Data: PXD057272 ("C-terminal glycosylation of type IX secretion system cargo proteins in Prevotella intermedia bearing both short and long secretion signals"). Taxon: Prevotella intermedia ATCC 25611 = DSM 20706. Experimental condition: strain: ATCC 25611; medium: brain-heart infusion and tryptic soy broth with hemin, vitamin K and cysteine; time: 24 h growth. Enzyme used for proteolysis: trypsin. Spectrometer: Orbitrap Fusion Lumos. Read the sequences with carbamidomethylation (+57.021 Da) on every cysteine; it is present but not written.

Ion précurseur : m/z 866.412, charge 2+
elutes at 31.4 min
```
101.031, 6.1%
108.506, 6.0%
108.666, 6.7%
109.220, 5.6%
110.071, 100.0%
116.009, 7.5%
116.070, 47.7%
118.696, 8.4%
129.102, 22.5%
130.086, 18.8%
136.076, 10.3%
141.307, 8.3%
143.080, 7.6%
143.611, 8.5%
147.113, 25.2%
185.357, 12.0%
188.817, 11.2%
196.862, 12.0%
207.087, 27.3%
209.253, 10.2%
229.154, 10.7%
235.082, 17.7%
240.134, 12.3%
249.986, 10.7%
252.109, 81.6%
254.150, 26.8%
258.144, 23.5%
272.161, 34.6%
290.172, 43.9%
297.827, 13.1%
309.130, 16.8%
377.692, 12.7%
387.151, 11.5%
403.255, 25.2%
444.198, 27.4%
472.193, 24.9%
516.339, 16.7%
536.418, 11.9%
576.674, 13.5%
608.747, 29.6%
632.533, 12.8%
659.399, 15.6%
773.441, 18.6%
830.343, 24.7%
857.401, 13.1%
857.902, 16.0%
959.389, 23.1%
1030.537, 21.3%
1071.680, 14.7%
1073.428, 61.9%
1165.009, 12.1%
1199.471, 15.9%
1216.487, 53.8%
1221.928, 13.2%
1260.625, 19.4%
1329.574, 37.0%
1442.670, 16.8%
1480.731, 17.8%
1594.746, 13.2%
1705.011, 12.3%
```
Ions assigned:
mz,ion
110.071,imm. H
129.102,y1-H2O+
130.086,y1-NH3+
136.076,imm. Y
147.113,y1+
235.082,b2-NH3+
252.109,b2+
272.161,y2-H2O+
290.172,y2+
309.130,b3+
387.151,internal ENE(me)
403.255,y3+
444.198,a4+
472.193,b4+
516.339,y4+
608.747,b11++
659.399,y5+
773.441,y6+
830.343,b8+
857.401,precursor-H2O++
857.902,precursor-NH3++
959.389,b9+
1030.537,y9+
1073.428,b10+
1199.471,b11-NH3+
1216.487,b11+
1260.625,y11+
1329.574,b12+
1480.731,y13+
1594.746,y14+
Sequence: HNGYTEGAENE(me)LIE(me)K, probability 90%
Molecular formula: C74H114N20O28
Monoisotopic mass: 1730.8111 Da
Order taken from the database: T5-E6, G7-A8